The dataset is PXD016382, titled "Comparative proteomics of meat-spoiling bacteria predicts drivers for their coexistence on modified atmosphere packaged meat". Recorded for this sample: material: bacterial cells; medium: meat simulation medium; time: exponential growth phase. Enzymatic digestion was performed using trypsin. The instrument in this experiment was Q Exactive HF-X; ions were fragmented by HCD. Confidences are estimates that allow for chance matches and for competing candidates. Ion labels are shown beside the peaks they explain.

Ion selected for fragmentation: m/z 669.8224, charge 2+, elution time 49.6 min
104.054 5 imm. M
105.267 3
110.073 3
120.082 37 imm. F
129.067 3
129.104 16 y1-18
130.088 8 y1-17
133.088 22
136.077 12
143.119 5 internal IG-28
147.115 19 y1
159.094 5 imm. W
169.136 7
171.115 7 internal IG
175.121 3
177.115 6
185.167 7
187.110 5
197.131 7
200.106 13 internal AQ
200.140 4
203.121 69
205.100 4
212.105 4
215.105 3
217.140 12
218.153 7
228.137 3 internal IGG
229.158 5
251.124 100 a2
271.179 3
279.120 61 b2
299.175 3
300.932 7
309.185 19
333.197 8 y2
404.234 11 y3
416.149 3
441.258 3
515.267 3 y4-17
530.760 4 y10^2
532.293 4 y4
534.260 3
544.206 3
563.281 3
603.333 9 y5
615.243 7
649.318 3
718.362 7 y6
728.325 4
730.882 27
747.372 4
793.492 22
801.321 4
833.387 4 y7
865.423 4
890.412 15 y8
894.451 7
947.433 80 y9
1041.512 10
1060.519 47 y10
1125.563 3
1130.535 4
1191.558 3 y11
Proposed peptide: FMIGGDDAQAWK
Confidence: very high, 99%
Backbone bonds with an ion: 11 of 11
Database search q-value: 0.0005
Protein match: Decarboxylating 6-phosphogluconate dehydrogenase (gnd, A0AB35G114)
Position in protein: 135-146
Precursor neutral mass: 1337.630 Da
Order not fixed by the main ion series: none